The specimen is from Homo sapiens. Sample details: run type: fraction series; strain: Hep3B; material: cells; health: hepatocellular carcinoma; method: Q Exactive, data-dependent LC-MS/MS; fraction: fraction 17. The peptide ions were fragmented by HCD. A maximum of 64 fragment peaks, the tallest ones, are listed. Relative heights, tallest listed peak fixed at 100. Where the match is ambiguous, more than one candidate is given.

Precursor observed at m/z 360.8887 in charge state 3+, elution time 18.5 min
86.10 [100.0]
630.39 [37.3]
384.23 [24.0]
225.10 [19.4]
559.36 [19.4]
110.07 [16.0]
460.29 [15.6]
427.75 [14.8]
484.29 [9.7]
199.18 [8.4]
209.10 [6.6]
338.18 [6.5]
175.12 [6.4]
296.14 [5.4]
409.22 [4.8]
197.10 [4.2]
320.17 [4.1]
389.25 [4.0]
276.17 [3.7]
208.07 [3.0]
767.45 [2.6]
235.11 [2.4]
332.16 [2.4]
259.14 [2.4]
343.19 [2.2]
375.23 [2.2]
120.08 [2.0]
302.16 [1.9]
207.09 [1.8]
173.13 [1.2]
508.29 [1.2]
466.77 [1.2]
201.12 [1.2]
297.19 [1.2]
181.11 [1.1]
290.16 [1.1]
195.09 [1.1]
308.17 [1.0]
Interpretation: ILSHAVALTR
Probability correct: 99%
Formula: C48H85N15O13
Monoisotopic mass: 1079.6451 Da
Error: -0.8 ppm
Explained intensity: 94%
Source protein: Argininosuccinate lyase (ASL, P04424)
Location: 173-182
Organism: Homo sapiens
Observed mass: 1079.644 Da
Residues whose order the peaks leave open: none
Peaks accounted for: 86.10 immonium L/I | 110.07 immonium H | 173.13 int LS-CO | 175.12 y1 | 181.11 int HA-CO | 197.10 int SH-CO | 199.18 a2 | 201.12 int LS | 207.09 int SH-H2O | 209.10 int HA | 225.10 int SH | 259.14 y2-NH3 | 276.17 y2 | 296.14 int SHA | 308.17 int HAV | 320.17 int LSH-H2O | 338.18 int LSH | 375.23 y7-H2O++ | 384.23 y7++ | 389.25 y3 | 409.22 int LSHA | 427.75 y8++ | 460.29 y4 | 484.29 y9++ | 559.36 y5 | 630.39 y6 | 767.45 y7